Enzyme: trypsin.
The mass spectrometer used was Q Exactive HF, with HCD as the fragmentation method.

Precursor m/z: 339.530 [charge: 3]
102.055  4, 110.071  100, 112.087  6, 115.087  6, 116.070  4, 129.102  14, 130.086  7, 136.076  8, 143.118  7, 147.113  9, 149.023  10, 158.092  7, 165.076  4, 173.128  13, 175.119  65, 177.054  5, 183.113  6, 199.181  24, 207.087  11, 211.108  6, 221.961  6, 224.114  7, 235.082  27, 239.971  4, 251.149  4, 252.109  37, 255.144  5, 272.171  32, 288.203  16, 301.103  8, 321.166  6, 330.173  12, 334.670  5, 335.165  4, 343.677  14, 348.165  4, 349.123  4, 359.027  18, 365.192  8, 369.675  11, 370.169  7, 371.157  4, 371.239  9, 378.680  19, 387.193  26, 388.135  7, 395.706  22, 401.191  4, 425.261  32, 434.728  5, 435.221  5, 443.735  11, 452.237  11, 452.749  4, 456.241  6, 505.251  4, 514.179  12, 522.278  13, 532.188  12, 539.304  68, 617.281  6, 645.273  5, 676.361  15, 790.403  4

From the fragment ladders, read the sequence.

Precursor m/z 339.530, charge 3+, neutral mass 1015.568 Da.

The y series goes from the C-terminus, and its starting value is water plus a proton (19.018):
y1 175.119: +156.101 = R
y2 288.203: +113.084 = L/I
y3 425.261: +137.058 = H
y4 539.304: +114.043 = N
y5 676.361: +137.057 = H
y6 790.403: +114.042 = N
Beyond the last y ion, up to the whole peptide (MH+): 226.17 = perhaps L/I + L/I

Sequence with mass gaps: [226.17]NHNHLR. Mass does not tell L from I, so L stands for either.

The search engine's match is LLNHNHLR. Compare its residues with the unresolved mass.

226.17: LL, 226.168 by calculation
Peptide mass: 1015.568 Da (calculated).

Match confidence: almost certain
Identified fragments: y1 at 175.12, y2 at 288.20, y3 at 425.26, y4 at 539.30, y5 at 676.36, y6 at 790.40, y6^2 at 395.71, b6^2 at 365.19, y1-NH3 at 158.09, y4-NH3 at 522.28, y5-NH3^2 at 330.17, y6-NH3^2 at 387.19, y7-NH3^2 at 443.74, a2 at 199.18, internal NH-CO at 224.11, internal HL at 251.15, internal NH at 252.11, immonium H at 110.07, immonium R-NH3 at 112.09